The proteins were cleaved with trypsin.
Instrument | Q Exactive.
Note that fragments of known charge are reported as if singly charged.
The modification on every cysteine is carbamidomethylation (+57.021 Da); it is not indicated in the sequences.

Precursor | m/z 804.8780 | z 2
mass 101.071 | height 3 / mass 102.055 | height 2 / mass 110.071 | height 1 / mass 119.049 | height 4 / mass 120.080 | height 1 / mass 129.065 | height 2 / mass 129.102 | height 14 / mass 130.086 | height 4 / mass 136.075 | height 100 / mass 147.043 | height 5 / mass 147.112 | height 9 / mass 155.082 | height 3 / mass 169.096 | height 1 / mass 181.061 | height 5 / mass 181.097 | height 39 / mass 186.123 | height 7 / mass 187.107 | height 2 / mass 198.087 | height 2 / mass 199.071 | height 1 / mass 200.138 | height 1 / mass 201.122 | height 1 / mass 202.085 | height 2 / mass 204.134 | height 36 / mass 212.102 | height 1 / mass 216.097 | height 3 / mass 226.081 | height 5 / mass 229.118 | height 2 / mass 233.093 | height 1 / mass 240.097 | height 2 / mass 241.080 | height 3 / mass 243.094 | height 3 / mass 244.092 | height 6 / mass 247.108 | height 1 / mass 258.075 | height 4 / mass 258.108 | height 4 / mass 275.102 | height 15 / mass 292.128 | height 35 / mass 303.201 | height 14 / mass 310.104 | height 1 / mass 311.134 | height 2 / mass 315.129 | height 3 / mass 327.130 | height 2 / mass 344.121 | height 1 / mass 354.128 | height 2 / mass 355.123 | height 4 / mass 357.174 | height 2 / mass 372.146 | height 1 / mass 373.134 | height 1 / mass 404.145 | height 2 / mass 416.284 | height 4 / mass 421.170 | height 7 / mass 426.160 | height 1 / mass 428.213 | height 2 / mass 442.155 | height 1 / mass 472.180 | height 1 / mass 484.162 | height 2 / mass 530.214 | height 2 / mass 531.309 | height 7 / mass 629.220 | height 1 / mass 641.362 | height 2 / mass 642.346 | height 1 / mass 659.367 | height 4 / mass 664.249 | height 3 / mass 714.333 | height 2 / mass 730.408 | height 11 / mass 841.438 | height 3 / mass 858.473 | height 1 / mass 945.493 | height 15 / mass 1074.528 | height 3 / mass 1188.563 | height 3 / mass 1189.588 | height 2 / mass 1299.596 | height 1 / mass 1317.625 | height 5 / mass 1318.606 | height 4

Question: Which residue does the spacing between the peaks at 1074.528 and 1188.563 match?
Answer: Observed 114.035, residue mass 114.043, matched to asparagine (N).

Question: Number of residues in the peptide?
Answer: Its length is 14 residues.

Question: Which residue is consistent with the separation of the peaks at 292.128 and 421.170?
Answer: The step is 129.042; glutamate (E) has residue mass 129.043 and matches it.

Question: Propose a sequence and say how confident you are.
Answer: YQENESQAQDLVGK
Match confidence: secure

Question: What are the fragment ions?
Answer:
- 147.112: y1
- 204.134: y2
- 303.201: y3
- 416.284: y4
- 531.309: y5
- 659.367: y6
- 730.408: y7
- 858.473: y8
- 945.493: y9
- 1074.528: y10
- 1188.563: y11
- 1317.625: y12
- 292.128: b2
- 421.170: b3
- 664.249: b5
- 129.102: y1-H2O
- 130.086: y1-NH3
- 186.123: y2-H2O
- 187.107: y2-NH3
- 641.362: y6-H2O
- 642.346: y6-NH3
- 841.438: y8-NH3
- 1299.596: y12-H2O
- 714.333: y13-H2O^2
- 275.102: b2-NH3
- 404.145: b3-NH3
- 198.087: internal SQ-H2O
- 201.122: internal DL-CO
- 216.097: internal SQ
- 226.081: internal EN-H2O
- 229.118: internal DL
- 240.097: internal QE-H2O
- 244.092: internal EN
- 258.108: internal QE
- 315.129: internal AQD
- 355.123: internal ENE-H2O
- 357.174: internal QDL
- 373.134: internal ENE
- 428.213: internal AQDL
- 101.071: Q immonium
- 102.055: E immonium
- 136.075: Y immonium